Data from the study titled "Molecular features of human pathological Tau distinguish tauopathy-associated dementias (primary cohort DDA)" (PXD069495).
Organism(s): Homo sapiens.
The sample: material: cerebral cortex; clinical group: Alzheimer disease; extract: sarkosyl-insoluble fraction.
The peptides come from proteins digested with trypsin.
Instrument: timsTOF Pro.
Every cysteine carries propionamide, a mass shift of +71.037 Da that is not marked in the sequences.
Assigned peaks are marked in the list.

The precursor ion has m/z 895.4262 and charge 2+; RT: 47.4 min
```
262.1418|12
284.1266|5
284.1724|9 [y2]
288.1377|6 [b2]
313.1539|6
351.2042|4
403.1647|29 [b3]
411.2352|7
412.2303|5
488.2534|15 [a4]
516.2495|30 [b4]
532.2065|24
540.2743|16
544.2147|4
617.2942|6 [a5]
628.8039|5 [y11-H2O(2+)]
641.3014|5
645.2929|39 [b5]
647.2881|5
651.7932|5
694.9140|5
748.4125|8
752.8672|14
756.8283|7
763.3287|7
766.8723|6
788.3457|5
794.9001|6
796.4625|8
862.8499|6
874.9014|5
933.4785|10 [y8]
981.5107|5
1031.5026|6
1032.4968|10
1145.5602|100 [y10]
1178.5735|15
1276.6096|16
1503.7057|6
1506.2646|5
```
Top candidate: CIDLEPDNATTYVHK, probability 99%
Theoretical neutral mass: 1788.8352 Da
Mass error: +1.5 ppm
Matched intensity: 51%
Organism: Homo sapiens
Precursor neutral mass: 1788.838 Da
Stretches of unproven order: C1-I2, P6-D7, N8-V13, H14-K15